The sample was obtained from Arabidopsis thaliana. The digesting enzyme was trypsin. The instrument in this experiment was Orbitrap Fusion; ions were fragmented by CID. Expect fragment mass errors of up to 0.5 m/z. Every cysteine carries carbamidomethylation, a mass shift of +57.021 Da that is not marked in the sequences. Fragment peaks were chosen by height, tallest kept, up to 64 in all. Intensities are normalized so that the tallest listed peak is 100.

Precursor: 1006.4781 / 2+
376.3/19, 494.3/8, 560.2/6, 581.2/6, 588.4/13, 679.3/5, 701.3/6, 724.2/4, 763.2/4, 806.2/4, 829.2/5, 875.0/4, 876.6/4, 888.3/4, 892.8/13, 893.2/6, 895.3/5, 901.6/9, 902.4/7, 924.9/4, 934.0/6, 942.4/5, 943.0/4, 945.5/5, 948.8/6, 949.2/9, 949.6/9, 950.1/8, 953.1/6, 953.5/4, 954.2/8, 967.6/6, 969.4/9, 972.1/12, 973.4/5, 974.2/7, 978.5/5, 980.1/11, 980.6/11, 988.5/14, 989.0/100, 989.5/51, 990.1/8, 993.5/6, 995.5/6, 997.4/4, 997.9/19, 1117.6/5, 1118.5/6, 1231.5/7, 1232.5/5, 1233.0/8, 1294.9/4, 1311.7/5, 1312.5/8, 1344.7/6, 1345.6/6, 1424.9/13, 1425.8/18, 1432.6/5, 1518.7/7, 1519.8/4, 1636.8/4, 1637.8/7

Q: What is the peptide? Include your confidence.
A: (+42.01)-SNLHSSLNGSASNLPDGSGR
ID confidence: very strong, 99%

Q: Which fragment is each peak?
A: y4 376.3 | b14 1424.9 | y6 588.4 | b4 494.3 | y13 1231.5 | y17-H2O 1637.8 | y16 1518.7 | y14 1344.7 | b5 581.2 | y7 701.3 | y14 isotope 1345.6 | b8 895.3 | y10 973.4 | y13 isotope 1232.5 | y12 1117.6 | b13 1311.7 | y16 isotope 1519.8 | b16 1636.8